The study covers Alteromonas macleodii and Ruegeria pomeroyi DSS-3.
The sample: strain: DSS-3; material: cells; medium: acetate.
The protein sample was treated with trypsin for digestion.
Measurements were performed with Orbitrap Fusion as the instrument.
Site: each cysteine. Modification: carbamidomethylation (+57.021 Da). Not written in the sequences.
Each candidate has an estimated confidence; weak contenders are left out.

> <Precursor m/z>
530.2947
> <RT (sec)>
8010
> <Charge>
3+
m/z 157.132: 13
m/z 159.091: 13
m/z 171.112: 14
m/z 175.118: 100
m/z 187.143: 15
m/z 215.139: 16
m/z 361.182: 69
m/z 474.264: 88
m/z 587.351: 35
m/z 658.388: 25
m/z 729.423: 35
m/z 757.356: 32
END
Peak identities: 171.112 int(VA), 175.118 y1, 187.143 a2, 215.139 b2, 361.182 y3, 474.264 y4, 587.351 y5, 658.388 y6, 729.423 y7
Possible sequences:
1) ITAFEAQVAALLADR | confident
Modified residues: none
Theoretical neutral mass: 1587.8621 Da
Precursor error: +0.1 ppm
Source protein: OmpA domain protein (SPO3171, Q5LNN2)
Neutral mass: 1587.862 Da
Order not shown by the fragments: I1-T2, A3-V8, A13-D14